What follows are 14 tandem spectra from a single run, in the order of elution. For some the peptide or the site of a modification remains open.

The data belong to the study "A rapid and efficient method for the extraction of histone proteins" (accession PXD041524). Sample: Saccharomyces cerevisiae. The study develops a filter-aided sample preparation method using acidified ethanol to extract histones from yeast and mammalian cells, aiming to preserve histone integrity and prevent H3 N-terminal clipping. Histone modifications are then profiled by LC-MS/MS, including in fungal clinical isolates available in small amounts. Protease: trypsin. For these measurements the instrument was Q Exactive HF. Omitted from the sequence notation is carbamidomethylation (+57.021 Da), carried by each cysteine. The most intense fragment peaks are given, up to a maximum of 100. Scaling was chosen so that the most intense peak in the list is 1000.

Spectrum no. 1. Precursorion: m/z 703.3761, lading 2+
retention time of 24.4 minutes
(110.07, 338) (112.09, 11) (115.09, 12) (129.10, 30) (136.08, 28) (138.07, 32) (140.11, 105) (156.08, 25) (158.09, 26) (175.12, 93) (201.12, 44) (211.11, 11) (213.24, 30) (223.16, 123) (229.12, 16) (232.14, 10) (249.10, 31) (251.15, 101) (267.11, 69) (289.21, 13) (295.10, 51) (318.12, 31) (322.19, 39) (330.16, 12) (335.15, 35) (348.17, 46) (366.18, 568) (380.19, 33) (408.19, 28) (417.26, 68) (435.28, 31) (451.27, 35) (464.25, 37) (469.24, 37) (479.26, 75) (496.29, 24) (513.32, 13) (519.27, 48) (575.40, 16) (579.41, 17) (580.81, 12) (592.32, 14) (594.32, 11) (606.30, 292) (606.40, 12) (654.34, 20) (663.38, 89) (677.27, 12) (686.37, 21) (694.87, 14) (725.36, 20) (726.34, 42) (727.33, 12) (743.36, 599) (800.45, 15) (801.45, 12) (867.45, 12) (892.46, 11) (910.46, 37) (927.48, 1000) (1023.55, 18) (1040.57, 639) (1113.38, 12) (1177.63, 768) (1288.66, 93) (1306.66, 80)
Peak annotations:
110.07 imm(H)
112.09 imm(R-NH3)
158.09 y(1)-NH3
175.12 y(1)
201.12 a(2)
211.11 b(2)-H2O
223.16 int(HI-CO)
229.12 b(2)
249.10 int(EH-H2O)
251.15 int(HI)
267.11 int(EH)
318.12 y(2)-NH3
322.19 int(K[+56.0262]H)
335.15 y(2)
348.17 b(3)-H2O
366.18 b(3)
380.19 int(EHI)
451.27 a(4)
464.25 y(6)^2
479.26 b(4)
519.27 y(3)
606.30 y(4)
663.38 b(5)
725.36 y(5)-H2O
726.34 y(5)-NH3
743.36 y(5)
910.46 y(6)-NH3
927.48 y(6)
1040.57 y(7)
1177.63 y(8)
1288.66 y(9)-H2O
1306.66 y(9)
Possible peptides: {"VEHIK[+56.0262]HSK[+56.0262]CR": "high"}
Modified residues: propionylation on K5 and propionylation on K8
Monoisotopic mass: 1404.7296 Da
Precursor error: +5.7 ppm
Explained intensity: 87%
Neutral mass: 1404.738 Da

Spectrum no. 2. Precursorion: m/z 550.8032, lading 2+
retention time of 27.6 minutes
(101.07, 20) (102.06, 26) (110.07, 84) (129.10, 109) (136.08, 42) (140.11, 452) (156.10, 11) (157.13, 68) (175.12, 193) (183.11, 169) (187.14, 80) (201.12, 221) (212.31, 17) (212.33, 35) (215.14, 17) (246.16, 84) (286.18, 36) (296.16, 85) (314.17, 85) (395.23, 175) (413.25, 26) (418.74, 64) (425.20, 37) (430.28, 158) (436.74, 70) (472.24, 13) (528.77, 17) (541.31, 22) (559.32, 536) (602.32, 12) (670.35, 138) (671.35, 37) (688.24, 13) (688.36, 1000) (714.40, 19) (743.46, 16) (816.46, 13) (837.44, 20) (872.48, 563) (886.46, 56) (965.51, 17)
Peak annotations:
102.06 a(1)
175.12 y(1)
201.12 a(2)
246.16 y(2)
286.18 int(K[+56.0262]E-CO)
296.16 int(K[+56.0262]E-H2O)
314.17 int(K[+56.0262]E)
395.23 b(3)-H2O
430.28 y(3)
436.74 y(6)^2
541.31 y(4)-H2O
559.32 y(4)
670.35 y(5)-H2O
688.36 y(5)
837.44 b(6)-H2O
872.48 y(6)
Possible peptides: {"EVK[+56.0262]EEK[+56.0262]AR": "high"}
Modified residues: propionylation on K3 and propionylation on K6
Monoisotopic mass: 1099.5873 Da
Precursor error: +4.1 ppm
Explained intensity: 70%
Neutral mass: 1099.592 Da

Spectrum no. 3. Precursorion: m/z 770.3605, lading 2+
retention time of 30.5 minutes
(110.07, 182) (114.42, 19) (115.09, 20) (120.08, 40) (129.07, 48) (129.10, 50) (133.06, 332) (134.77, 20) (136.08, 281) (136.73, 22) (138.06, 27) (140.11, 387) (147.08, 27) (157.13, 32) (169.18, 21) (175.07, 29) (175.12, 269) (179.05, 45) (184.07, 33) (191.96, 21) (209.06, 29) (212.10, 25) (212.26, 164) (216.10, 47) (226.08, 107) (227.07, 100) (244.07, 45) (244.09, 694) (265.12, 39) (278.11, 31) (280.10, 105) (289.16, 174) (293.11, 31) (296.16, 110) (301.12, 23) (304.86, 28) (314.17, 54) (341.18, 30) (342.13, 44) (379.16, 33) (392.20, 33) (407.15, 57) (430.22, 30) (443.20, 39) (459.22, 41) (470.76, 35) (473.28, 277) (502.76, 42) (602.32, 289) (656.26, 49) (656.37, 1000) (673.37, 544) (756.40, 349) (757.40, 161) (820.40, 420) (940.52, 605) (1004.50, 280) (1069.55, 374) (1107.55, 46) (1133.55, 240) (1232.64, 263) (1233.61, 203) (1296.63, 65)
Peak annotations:
136.08 imm(Y)
175.12 y(1)
216.10 a(2)
226.08 b(2)-H2O
227.07 b(2)-NH3
244.09 b(2)
265.12 int(YE-CO)
289.16 y(2)
293.11 int(YE)
296.16 int(EK[+56.0262]-H2O)
314.17 int(EK[+56.0262])
379.16 a(3)
407.15 b(3)
470.76 y(7)-CH4SO^2
473.28 y(3)
502.76 y(7)^2
602.32 y(4)
673.37 y(5)
756.40 y(6)-CH4SO
820.40 y(6)
940.52 y(7)-CH4SO
1133.55 y(8)
1296.63 y(9)
Possible peptides: {"DQYEK[+56.0262]M[+15.9949]AEK[+56.0262]NR": "high"}
Modified residues: propionylation on K5, oxidation on M6 and propionylation on K9
Monoisotopic mass: 1538.7035 Da
Precursor error: +1.9 ppm
Explained intensity: 53%
Neutral mass: 1538.706 Da

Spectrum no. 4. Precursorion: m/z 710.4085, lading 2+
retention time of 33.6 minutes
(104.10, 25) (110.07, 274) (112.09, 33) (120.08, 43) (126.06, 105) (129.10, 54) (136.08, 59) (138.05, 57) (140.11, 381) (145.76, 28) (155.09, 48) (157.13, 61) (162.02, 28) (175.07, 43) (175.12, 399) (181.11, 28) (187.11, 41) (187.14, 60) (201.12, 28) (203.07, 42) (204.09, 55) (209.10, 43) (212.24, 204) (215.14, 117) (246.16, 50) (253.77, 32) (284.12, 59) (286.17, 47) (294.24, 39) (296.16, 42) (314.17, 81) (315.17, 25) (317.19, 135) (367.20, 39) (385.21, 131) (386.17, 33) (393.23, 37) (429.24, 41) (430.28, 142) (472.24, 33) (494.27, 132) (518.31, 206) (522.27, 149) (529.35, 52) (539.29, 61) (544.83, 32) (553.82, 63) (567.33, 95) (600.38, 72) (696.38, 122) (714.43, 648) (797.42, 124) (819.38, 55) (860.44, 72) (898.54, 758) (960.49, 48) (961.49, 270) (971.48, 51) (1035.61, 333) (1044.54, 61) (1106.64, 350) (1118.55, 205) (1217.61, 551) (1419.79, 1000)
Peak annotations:
110.07 imm(H)
112.09 imm(R-NH3)
157.13 a(1)
175.12 y(1)
181.11 int(AH-CO)
209.10 int(AH)
246.16 y(2)
286.17 a(2)
296.16 b(2)-H2O
314.17 b(2)
317.19 y(3)
367.20 b(3)-H2O
385.21 b(3)
393.23 int(AHK[+56.0262])
430.28 y(4)
494.27 a(4)
518.31 y(9)^2
522.27 b(4)
529.35 y(5)
553.82 y(10)^2
600.38 y(6)
714.43 y(7)
898.54 y(8)
1035.61 y(9)
1106.64 y(10)
Possible peptides: {"K[+56.0262]EAHK[+56.0262]NAVIAAR": "moderate", "[+56.0262]-KEAHK[+56.0262]NAVIAAR": "very low"}
Neutral mass: 1418.802 Da

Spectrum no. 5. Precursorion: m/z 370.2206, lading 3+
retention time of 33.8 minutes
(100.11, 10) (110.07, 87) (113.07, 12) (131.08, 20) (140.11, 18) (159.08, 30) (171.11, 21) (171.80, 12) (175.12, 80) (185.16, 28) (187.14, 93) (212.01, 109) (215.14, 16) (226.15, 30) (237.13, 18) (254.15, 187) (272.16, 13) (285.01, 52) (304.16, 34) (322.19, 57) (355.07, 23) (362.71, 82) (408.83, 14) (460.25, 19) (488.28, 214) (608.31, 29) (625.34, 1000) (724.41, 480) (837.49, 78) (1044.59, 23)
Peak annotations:
110.07 imm(H)
131.08 int(GT-CO)
159.08 int(GT)
171.11 b(2)
175.12 y(1)
187.14 int(TI-CO)
215.14 int(TI)
237.13 int(VH)
254.15 b(3)-H2O
272.16 b(3)
304.16 y(2)
322.19 int(HK[+56.0262])
362.71 y(5)^2
488.28 y(3)
608.31 y(4)-NH3
625.34 y(4)
724.41 y(5)
837.49 y(6)
Possible peptides: {"IGTIVHK[+56.0262]ER": "high"}
Modified residues: propionylation on K7
Monoisotopic mass: 1107.6400 Da
Precursor error: -0.1 ppm
Explained intensity: 88%
Neutral mass: 1107.640 Da

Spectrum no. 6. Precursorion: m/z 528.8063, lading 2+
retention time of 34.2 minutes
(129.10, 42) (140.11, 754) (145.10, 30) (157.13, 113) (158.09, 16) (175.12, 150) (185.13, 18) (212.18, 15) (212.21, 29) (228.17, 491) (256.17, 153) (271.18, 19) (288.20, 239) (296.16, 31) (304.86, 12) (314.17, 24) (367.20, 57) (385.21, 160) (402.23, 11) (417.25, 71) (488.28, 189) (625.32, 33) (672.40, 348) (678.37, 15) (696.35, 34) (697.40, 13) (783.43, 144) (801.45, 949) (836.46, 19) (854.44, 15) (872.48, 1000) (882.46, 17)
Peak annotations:
157.13 a(1)
158.09 y(1)-NH3
175.12 y(1)
228.17 a(2)
256.17 b(2)
271.18 y(2)-NH3
288.20 y(2)
367.20 b(3)-H2O
385.21 b(3)
417.25 y(3)
488.28 y(4)
672.40 y(5)
783.43 y(6)-H2O
801.45 y(6)
872.48 y(7)
Possible peptides: {"K[+56.0262]AEK[+56.0262]AEIR": "moderate", "[+56.0262]-KAEK[+56.0262]AEIR": "very low"}
Neutral mass: 1055.598 Da

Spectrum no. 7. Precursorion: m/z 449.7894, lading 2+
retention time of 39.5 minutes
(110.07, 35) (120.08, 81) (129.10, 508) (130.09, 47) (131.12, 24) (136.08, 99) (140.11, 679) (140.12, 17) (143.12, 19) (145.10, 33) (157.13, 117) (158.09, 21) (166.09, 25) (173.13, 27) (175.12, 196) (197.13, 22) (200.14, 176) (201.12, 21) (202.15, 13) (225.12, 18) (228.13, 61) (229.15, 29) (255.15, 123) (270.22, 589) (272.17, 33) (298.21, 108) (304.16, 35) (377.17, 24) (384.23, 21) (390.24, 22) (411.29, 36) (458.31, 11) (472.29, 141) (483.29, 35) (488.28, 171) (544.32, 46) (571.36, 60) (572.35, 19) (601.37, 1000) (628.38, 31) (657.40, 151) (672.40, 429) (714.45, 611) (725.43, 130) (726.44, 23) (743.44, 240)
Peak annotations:
157.13 a(2)
158.09 y(1)-NH3
175.12 y(1)
270.22 a(3)
298.21 b(3)
304.16 y(2)
411.29 b(4)
488.28 y(3)
601.37 y(4)
714.45 y(5)
Possible peptides: {"LAILK[+56.0262]ER": "low", "IALLK[+56.0262]ER": "low"}
Neutral mass: 897.564 Da

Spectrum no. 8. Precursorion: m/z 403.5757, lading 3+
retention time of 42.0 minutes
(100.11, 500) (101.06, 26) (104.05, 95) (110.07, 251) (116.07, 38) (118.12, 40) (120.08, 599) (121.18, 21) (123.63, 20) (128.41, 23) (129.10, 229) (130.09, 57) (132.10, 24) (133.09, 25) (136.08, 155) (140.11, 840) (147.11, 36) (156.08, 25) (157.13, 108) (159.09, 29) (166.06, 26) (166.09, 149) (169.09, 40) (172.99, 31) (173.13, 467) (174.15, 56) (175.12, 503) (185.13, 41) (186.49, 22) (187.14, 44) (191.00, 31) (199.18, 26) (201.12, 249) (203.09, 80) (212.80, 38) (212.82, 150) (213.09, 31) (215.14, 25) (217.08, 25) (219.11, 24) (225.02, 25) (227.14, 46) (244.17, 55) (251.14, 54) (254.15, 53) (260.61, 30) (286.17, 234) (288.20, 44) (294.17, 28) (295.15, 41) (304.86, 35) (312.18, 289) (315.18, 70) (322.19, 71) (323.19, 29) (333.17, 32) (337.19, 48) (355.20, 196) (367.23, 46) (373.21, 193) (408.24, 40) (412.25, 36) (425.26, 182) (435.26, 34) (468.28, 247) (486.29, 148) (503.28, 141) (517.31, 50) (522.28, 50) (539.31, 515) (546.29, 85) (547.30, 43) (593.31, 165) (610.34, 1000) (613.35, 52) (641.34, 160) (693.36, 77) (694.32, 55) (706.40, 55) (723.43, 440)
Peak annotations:
110.07 imm(H)
157.13 int(IA-CO)
173.13 int(SL-CO)
175.12 y(1)
185.13 int(IA)
201.12 int(SL)
286.17 b(2)
295.15 y(2)-NH3
312.18 y(2)
355.20 b(3)-H2O
373.21 b(3)
408.24 y(3)-NH3
425.26 y(3)
468.28 b(4)-H2O
486.29 b(4)
522.28 y(4)-NH3
539.31 y(4)
593.31 y(5)-NH3
610.34 y(5)
706.40 y(6)-NH3
723.43 y(6)
Possible peptides: {"TK[+56.0262]SLIANIHR": "high"}
Modified residues: propionylation on K2
Monoisotopic mass: 1207.7037 Da
Precursor error: +1.3 ppm
Explained intensity: 52%
Neutral mass: 1207.705 Da

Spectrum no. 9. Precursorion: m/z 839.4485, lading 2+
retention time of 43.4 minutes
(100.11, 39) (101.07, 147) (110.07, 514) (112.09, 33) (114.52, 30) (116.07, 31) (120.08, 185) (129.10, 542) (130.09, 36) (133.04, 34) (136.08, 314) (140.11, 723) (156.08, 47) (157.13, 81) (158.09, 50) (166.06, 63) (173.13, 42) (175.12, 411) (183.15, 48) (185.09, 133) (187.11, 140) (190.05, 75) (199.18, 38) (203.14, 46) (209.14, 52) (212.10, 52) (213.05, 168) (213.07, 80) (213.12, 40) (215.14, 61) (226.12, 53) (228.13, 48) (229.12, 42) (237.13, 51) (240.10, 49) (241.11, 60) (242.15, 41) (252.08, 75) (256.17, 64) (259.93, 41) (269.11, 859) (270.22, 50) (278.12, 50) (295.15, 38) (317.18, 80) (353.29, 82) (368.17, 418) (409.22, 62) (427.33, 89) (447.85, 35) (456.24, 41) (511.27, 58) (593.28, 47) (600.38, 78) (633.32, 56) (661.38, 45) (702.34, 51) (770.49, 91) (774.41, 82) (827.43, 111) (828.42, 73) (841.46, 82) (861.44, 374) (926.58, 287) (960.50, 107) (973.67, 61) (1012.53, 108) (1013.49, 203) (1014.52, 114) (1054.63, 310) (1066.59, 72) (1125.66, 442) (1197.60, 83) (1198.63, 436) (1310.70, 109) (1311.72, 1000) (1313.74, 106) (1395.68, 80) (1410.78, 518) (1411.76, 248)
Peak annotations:
101.07 imm(Q)
110.07 imm(H)
112.09 imm(R-NH3)
136.08 imm(Y)
158.09 y(1)-NH3
175.12 y(1)
241.11 a(2)
269.11 b(2)
368.17 b(3)
409.22 y(3)
1013.49 y(7)
1197.60 y(8)
1310.70 y(9)
Possible peptides: {"MHVLK[+56.0262]K[+56.0262]QYEAYR": "high"}
Modified residues: propionylation on K5 and propionylation on K6
Monoisotopic mass: 1676.8708 Da
Precursor error: +6.9 ppm
Explained intensity: 27%
Neutral mass: 1676.882 Da

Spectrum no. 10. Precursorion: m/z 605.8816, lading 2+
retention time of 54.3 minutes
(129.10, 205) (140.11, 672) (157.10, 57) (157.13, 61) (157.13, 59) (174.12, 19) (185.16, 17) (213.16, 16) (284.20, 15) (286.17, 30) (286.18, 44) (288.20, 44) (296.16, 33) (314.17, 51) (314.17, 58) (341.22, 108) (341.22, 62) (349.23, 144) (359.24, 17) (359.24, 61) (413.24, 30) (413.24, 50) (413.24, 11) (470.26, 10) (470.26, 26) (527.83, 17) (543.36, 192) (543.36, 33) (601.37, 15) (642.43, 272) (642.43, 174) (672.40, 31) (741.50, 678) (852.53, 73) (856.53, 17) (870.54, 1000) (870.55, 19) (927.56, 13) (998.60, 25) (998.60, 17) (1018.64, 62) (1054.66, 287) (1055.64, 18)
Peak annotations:
129.10 a(2)
157.10 b(2)
284.20 int(VK[+56.0262])
286.18 int(K[+56.0262]E-CO)
288.20 y(2)
296.16 int(K[+56.0262]E-H2O)
314.17 int(K[+56.0262]E)
341.22 b(3)
359.24 y(3)
413.24 int(VK[+56.0262]E)
470.26 b(4)
527.83 y(8)^2
543.36 y(4)
642.43 y(5)
741.50 y(6)
870.54 y(7)
1018.64 b(9)-H2O
1054.66 y(8)
Possible peptides: {"GVK[+56.0262]EVVK[+56.0262]ALR": "high"}
Modified residues: propionylation on K3 and propionylation on K7
Monoisotopic mass: 1209.7445 Da
Precursor error: +3.4 ppm
Explained intensity: 62%
Neutral mass: 1209.749 Da

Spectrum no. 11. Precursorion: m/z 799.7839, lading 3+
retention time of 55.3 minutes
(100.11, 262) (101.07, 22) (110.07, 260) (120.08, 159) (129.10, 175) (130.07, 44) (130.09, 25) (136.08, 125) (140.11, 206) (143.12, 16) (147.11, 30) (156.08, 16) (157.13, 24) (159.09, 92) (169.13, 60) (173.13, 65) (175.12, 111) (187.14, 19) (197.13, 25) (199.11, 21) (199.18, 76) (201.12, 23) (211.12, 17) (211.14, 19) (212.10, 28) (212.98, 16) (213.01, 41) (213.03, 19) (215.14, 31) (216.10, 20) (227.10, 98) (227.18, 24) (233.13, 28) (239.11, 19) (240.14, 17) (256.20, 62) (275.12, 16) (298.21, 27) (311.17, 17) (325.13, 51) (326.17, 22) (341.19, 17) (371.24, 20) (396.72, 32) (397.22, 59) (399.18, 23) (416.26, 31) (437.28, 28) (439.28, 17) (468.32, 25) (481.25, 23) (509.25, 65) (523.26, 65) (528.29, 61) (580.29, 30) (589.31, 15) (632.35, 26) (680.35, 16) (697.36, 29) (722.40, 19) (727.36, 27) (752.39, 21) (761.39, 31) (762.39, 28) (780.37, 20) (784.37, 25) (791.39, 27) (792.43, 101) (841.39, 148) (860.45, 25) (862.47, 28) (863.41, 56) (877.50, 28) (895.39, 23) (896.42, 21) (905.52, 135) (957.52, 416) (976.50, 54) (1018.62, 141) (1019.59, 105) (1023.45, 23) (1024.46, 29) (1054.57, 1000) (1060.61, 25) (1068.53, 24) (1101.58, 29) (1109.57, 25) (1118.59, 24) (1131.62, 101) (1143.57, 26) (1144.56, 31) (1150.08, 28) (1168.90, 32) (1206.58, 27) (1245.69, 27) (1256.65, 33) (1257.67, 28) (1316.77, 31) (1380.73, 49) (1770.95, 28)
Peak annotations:
101.07 imm(Q)
110.07 imm(H)
120.08 imm(F)
169.13 int(VP-CO)
175.12 y(1)
197.13 int(VP)
199.11 int(PE-CO)
199.18 int(IL-CO)
211.14 int(LP)
227.10 int(PE)
227.18 int(IL)
298.21 b(2)
326.17 int(PEV)
371.24 y(3)
396.72 b(6)^2
632.35 y(5)
761.39 y(6)
792.43 b(6)
860.45 y(7)
905.52 b(7)
957.52 y(8)
1018.62 b(8)
1054.57 y(9)
Possible peptides: {"IK[+56.0262]TQQHILPEVPPVENFPVR": "high"}
Modified residues: propionylation on K2
Monoisotopic mass: 2396.3216 Da
Precursor error: +3.4 ppm
Explained intensity: 47%
Neutral mass: 2396.330 Da

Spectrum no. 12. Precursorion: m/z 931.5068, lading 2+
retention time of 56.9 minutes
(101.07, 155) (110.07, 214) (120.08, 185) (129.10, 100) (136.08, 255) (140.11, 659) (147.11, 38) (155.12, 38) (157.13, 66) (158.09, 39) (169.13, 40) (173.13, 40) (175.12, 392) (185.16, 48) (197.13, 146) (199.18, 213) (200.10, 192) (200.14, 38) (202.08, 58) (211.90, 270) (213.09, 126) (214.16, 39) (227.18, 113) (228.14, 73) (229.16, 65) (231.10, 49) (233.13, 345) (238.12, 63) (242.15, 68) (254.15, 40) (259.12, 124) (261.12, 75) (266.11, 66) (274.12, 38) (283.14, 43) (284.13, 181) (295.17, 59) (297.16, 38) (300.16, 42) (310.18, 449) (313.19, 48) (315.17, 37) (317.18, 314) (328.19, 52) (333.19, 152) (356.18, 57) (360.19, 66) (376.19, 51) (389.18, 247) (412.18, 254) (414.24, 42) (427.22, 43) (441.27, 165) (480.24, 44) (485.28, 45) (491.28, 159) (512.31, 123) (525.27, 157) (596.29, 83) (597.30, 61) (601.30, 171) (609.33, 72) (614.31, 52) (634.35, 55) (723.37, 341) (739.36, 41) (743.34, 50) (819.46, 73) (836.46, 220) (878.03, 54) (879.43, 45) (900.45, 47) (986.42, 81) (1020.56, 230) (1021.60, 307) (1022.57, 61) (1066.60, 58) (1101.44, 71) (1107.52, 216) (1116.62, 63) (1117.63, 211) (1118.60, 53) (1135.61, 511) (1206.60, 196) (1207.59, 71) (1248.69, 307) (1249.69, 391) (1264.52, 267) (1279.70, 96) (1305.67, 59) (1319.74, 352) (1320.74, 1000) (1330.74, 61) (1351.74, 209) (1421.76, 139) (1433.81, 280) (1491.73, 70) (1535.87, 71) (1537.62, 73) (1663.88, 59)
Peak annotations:
101.07 imm(Q)
136.08 imm(Y)
158.09 y(1)-NH3
175.12 y(1)
213.09 b(2)-H2O
231.10 b(2)
284.13 b(3)-H2O
300.16 int(AID)
313.19 int(AQL)
412.18 b(4)-H2O
525.27 b(5)-H2O
609.33 y(4)
614.31 b(6)
723.37 y(5)
836.46 y(6)
1020.56 y(7)
1118.60 y(8)-NH3
1135.61 y(8)
1248.69 y(9)
1249.69 y(9) isotope
1319.74 y(10)
Possible peptides: {"ETAQLAIDK[+56.0262]INSYK[+56.0262]R": "high"}
Modified residues: propionylation on K9 and propionylation on K14
Monoisotopic mass: 1860.9945 Da
Precursor error: +2.4 ppm
Explained intensity: 30%
Neutral mass: 1860.999 Da

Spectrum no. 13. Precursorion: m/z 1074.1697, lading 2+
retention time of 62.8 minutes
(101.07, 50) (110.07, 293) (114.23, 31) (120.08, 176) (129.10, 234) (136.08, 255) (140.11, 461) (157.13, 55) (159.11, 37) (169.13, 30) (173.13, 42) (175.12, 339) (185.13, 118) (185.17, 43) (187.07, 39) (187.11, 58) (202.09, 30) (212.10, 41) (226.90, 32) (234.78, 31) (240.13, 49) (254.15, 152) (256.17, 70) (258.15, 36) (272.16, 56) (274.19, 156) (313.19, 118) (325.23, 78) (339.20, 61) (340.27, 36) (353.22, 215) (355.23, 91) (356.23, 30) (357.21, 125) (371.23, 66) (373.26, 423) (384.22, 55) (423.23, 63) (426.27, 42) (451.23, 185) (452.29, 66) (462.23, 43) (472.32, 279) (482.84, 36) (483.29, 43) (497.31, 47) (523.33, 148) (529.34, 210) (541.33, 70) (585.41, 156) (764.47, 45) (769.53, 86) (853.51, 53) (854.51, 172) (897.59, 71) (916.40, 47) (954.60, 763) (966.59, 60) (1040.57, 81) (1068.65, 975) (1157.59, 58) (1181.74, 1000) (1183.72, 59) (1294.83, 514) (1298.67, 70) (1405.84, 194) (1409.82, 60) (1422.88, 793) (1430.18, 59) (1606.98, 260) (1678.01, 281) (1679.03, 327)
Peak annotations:
101.07 imm(Q)
157.13 a(2)
159.11 int(SV-CO)
175.12 y(1)
185.13 b(2)
187.11 int(SV)
240.13 int(ASV-H2O)
254.15 b(3)-H2O
256.17 int(AK[+56.0262])
258.15 int(ASV)
272.16 b(3)
274.19 y(2)
313.19 int(K[+56.0262]Q)
353.22 b(4)-H2O
355.23 int(VAK[+56.0262])
356.23 y(3)-NH3
357.21 int(ASVV)
371.23 b(4)
373.26 y(3)
384.22 int(AK[+56.0262]Q)
426.27 int(K[+56.0262]QL)
452.29 b(5)-H2O
472.32 y(4)
483.29 int(VAK[+56.0262]Q)
497.31 int(AK[+56.0262]QL)
523.33 b(6)-H2O
541.33 b(6)
585.41 y(5)
769.53 y(6)
853.51 b(8)
897.59 y(7)
954.60 y(8)
966.59 b(9)
1068.65 y(9)
1181.74 y(10)
1294.83 y(11)
1405.84 y(12)-NH3
1422.88 y(12)
1606.98 y(13)
1678.01 y(14)
Possible peptides: {"LASVVAK[+56.0262]QLLNGQK[+56.0262]IVVVR": "high"}
Modified residues: propionylation on K7 and propionylation on K14
Monoisotopic mass: 2146.3202 Da
Precursor error: +2.2 ppm
Explained intensity: 71%
Neutral mass: 2146.325 Da

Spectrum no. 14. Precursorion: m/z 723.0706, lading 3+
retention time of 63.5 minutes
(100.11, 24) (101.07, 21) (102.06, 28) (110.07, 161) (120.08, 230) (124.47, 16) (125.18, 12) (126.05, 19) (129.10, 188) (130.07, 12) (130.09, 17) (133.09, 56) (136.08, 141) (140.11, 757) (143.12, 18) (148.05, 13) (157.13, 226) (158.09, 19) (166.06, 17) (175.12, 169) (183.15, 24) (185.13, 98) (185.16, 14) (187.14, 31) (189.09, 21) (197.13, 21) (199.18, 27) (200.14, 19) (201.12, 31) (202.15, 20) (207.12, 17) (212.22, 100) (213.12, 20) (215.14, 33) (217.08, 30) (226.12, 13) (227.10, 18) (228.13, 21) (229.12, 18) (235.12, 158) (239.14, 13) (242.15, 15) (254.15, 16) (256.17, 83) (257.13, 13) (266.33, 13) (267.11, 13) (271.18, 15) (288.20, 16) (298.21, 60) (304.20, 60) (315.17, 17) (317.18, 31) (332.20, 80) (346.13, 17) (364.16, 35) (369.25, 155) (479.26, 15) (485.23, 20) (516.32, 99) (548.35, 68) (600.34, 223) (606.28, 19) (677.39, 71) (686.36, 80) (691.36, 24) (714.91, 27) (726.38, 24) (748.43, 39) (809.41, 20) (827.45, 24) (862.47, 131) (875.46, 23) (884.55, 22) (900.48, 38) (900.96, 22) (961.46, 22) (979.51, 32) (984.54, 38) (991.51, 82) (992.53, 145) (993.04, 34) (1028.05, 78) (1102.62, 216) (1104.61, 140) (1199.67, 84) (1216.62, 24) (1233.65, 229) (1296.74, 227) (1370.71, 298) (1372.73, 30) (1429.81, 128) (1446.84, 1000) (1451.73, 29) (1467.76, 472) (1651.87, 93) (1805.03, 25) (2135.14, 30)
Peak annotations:
102.06 imm(E)
110.07 imm(H)
120.08 imm(F)
157.13 a(2)
158.09 y(1)-NH3
175.12 y(1)
185.13 b(2)
271.18 y(2)-NH3
288.20 y(2)
364.16 int(PHE)
369.25 b(3)
516.32 b(4)
548.35 y(4)
677.39 y(5)
748.43 y(6)
862.47 y(7)
875.46 b(14)-NH3^2
991.51 y(8)
1104.61 y(9)
1216.62 y(10)-NH3
1233.65 y(10)
1370.71 y(11)
1467.76 y(12)
1651.87 y(13)
Possible peptides: {"LAK[+56.0262]FK[+56.0262]PHELENAEFLLR": "high"}
Modified residues: propionylation on K3 and propionylation on K5
Monoisotopic mass: 2166.1837 Da
Precursor error: +2.9 ppm
Explained intensity: 37%
Neutral mass: 2166.190 Da